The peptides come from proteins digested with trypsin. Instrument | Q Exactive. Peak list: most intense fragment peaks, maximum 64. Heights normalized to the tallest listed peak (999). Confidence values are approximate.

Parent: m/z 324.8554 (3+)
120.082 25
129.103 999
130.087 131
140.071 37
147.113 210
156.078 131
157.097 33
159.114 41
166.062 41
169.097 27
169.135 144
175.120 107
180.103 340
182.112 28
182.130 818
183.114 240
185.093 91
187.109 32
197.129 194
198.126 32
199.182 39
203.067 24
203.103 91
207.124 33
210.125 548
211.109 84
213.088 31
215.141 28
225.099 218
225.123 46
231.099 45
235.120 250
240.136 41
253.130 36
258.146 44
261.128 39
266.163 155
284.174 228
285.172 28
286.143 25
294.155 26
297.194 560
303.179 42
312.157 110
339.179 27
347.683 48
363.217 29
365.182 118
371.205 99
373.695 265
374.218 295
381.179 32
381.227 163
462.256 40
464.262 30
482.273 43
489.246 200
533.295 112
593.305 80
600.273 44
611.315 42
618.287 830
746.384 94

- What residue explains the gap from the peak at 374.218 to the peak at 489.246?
  Taking the difference yields 115.028, in agreement with aspartate (D), residue mass 115.027.

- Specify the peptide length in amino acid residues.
  8 residues in total.

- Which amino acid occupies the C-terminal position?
  Arginine, i.e. R.

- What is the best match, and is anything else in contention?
  1. ILKEDAQR (confident, 99%)

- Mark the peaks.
  175.120 is y1 | 303.179 is y2 | 374.218 is y3 | 489.246 is y4 | 618.287 is y5 | 746.384 is y6 | 373.695 is y6(2+) | 600.273 is y5-18 | 365.182 is y6-17(2+) | 169.135 is b3-18(2+) | 199.182 is a2

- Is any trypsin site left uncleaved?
  1 altogether: after K3.

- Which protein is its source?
  26S proteasome regulatory subunit 6A homolog A (RPT5A, Q9SEI2), residues 38 to 45 (shared; other genes: 3).

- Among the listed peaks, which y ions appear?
  y1, y2, y3, y4, y5 and y6.

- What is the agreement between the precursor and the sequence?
  We calculate m/z 324.8539, so the error is +4.5 ppm.